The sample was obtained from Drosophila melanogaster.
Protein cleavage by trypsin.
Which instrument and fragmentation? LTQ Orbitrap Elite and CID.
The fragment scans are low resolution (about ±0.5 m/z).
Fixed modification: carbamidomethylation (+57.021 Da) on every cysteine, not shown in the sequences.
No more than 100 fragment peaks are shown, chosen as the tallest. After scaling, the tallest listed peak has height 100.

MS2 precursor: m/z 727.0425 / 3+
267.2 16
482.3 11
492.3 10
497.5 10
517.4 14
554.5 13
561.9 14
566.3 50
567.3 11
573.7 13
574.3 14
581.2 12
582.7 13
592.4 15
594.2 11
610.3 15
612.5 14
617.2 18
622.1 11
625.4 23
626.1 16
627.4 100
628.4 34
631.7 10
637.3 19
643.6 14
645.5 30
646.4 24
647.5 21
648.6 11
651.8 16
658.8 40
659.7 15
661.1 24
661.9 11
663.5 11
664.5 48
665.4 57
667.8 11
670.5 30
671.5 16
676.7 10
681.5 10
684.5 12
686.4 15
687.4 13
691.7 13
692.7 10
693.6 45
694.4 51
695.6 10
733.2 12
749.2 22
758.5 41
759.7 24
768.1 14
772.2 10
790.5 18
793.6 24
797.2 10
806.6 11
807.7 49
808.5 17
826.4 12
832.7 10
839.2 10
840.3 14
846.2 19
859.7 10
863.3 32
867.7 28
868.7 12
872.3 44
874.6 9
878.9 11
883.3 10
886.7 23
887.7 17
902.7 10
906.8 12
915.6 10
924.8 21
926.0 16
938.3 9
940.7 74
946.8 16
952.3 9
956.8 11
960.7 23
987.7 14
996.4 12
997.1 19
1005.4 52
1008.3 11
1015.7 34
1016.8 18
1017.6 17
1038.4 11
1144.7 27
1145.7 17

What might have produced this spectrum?
AVEHEVQNKEEQIQAWLK [99%]

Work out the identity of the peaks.
517.4 (y4+), 566.3 (b5+), 567.3 (b5+ isotope), 627.4 (y5-H2O+ or y15+++), 645.5 (y5+), 665.4 (b6+), 670.5 (y16+++), 758.5 (y6+), 768.1 (b13++), 793.6 (b7+), 807.7 (y13++), 867.7 (b15++), 872.3 (y14++), 886.7 (y7+), 887.7 (y7+ isotope), 940.7 (y15++), 960.7 (b16++), 1005.4 (y16++), 1015.7 (y8+), 1016.8 (y8+ isotope), 1144.7 (y9+), 1145.7 (y9+ isotope)

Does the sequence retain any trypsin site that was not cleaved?
1, after K9.

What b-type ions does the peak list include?
b5, b6, b7, b13, b15 and b16.

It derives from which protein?
Uncharacterized protein, isoform C (Dmel\CG4297, Q9VPQ4), residues 1097 to 1114.

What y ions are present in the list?
y4, y5, y6, y7, y8, y9, y13, y14, y15 and y16.